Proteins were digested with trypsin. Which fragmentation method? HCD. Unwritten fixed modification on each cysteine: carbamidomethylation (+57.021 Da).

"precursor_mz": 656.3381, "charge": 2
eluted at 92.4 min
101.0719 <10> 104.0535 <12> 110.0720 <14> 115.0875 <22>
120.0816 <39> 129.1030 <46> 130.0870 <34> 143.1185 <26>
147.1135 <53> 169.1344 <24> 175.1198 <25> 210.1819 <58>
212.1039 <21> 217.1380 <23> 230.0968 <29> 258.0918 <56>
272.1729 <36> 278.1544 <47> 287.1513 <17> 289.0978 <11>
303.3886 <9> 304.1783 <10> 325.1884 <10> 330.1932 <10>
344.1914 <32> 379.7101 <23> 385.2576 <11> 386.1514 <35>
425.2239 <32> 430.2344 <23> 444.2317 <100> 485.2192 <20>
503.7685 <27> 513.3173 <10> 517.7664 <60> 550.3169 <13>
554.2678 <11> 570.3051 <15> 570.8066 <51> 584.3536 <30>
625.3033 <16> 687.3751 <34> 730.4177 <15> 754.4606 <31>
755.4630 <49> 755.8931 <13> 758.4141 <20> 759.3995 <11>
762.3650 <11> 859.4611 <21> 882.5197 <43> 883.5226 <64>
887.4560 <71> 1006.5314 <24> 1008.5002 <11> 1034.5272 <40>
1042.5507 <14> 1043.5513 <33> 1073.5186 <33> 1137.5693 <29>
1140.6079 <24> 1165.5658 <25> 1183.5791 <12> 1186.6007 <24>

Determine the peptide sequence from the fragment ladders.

At charge 2+, a precursor m/z of 656.3381 gives a neutral mass of 1310.662 Da.

y-ion ladder, read starting at the C-terminus, from H2O plus a proton (19.018):
y1 147.1135: +128.0957 = K
y2 278.1544: +131.0409 = M
y3 425.2239: +147.0695 = F
y4 554.2678: +129.0439 = E
y5 625.3033: +71.0355 = A
y6 762.3650: +137.0617 = H
y8 1008.5002: +246.1352 = possibly F + V (order not shown)
Between the last y ion and the whole peptide (MH+): 303.17 = possibly F + R (order not shown)

With a proton (1.007) as the starting point, the b ladder from the N-terminus reads:
b2 304.1783: +303.1710 = possibly F + R (order not shown)
b4 550.3169: +246.1386 = possibly F + V (order not shown)
b5 687.3751: +137.0582 = H
b6 758.4141: +71.0390 = A
b7 887.4560: +129.0419 = E
b8 1034.5272: +147.0712 = F
b9 1165.5658: +131.0386 = M
From the last b ion up to MH+ less water: 128.09 = K

The steps fix [gap 303.1710][gap 246.1386]HAEFMK, where a mass stands for residues that they leave open.

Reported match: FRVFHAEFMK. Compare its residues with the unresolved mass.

303.1710 Da is FR, whose residues add up to 303.170.
246.1386 Da is VF, whose residues add up to 246.137.
The peptide's calculated mass is 1310.659 Da.

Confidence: 0.99
Marked peaks: 104.0535: imm M | 110.0720: imm H | 120.0816: imm F | 129.1030: y(1)-H2O | 130.0870: y(1)-NH3 | 147.1135: y(1) | 278.1544: y(2) | 287.1513: b(2)-NH3 | 304.1783: b(2) | 344.1914: b(5)²⁺ | 379.7101: b(6)²⁺ | 425.2239: y(3) | 444.2317: b(7)²⁺ | 485.2192: internal-FHAE | 517.7664: b(8)²⁺ | 550.3169: b(4) | 554.2678: y(4) | 625.3033: y(5) | 687.3751: b(5) | 730.4177: a(6) | 758.4141: b(6) | 762.3650: y(6) | 859.4611: a(7) | 887.4560: b(7) | 1006.5314: a(8) | 1008.5002: y(8) | 1034.5272: b(8) | 1137.5693: a(9) | 1165.5658: b(9)